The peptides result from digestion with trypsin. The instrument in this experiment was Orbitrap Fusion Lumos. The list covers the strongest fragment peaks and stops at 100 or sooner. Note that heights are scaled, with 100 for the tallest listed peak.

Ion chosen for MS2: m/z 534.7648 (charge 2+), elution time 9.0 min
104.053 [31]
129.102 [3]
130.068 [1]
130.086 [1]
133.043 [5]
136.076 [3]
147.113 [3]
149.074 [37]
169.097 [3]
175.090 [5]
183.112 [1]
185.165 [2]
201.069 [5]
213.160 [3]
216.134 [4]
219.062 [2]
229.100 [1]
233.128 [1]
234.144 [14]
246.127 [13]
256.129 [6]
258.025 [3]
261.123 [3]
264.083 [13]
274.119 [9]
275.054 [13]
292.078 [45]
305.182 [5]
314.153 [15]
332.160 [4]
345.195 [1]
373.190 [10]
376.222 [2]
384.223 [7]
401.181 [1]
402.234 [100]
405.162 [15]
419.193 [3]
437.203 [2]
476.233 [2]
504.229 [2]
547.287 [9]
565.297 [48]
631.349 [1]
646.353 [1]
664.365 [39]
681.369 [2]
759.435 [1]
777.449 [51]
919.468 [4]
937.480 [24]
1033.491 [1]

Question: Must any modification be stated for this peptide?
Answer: Yes, as follows: carbamidomethylation on C2.

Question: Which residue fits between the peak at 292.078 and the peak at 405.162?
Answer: Gap 113.084: leucine or isoleucine (L/I), residue mass 113.084.

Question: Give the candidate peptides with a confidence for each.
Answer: MC(cam)LVYPASK
Probability correct: 0.99

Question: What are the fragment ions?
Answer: 104.053 = immonium M, 129.102 = y1-H2O, 130.086 = y1-NH3, 133.043 = immonium C(cam), 136.076 = immonium Y, 147.113 = y1, 169.097 = int. PA, 185.165 = int. LV-CO, 213.160 = int. LV, 216.134 = y2-H2O, 233.128 = int. YP-CO, 234.144 = y2, 246.127 = int. C(cam)L-CO, 256.129 = int. PAS, 261.123 = int. YP, 264.083 = a2, 274.119 = int. C(cam)L, 292.078 = b2, 305.182 = y3, 332.160 = int. YPA, 373.190 = int. C(cam)LV, 376.222 = int. LVY, 384.223 = y4-H2O, 402.234 = y4, 405.162 = b3, 419.193 = int. YPAS, 476.233 = a4, 504.229 = b4, 547.287 = y5-H2O, 565.297 = y5, 646.353 = y6-H2O, 664.365 = y6, 759.435 = y7-H2O, 777.449 = y7, 919.468 = y8-H2O, 937.480 = y8

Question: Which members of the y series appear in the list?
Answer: y1, y2, y3, y4, y5, y6, y7 and y8.

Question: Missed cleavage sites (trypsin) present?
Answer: It has none.

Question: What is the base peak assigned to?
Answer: mz=402.234; ion=y4; description=the last 4 residues (PASK), charge 1+

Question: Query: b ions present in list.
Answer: b2, b3 and b4.